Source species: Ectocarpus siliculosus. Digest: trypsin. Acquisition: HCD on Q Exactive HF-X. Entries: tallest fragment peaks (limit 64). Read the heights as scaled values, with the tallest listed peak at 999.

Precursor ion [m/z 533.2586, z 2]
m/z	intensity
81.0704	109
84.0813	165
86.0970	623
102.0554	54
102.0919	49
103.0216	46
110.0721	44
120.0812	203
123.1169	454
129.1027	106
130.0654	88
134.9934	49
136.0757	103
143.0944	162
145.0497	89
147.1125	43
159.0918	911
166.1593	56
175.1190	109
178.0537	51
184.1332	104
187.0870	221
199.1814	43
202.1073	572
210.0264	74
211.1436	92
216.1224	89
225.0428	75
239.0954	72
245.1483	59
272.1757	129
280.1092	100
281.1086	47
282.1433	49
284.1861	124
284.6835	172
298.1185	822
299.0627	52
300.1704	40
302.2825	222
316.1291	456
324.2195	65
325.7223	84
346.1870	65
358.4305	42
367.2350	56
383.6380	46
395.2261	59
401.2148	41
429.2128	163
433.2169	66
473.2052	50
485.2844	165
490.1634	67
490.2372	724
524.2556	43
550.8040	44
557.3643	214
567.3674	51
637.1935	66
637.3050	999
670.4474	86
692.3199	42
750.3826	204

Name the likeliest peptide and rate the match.
(ac)-SWLFGSGNR
Match confidence: almost certain, 99%

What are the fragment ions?
175.1190 is y1; 346.1870 is y3; 433.2169 is y4; 490.2372 is y5; 637.3050 is y6; 750.3826 is y7; 316.1291 is b2; 429.2128 is b3; 473.2052 is y5-NH3; 298.1185 is b2-H2O; 102.0554 is a1; 401.2148 is a3; 524.2556 is precursor-H2O^2; 272.1757 is internal-WL-CO; 300.1704 is internal-WL; 86.0970 is immonium L/I; 120.0812 is immonium F; 159.0918 is immonium W

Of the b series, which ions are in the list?
b2 and b3.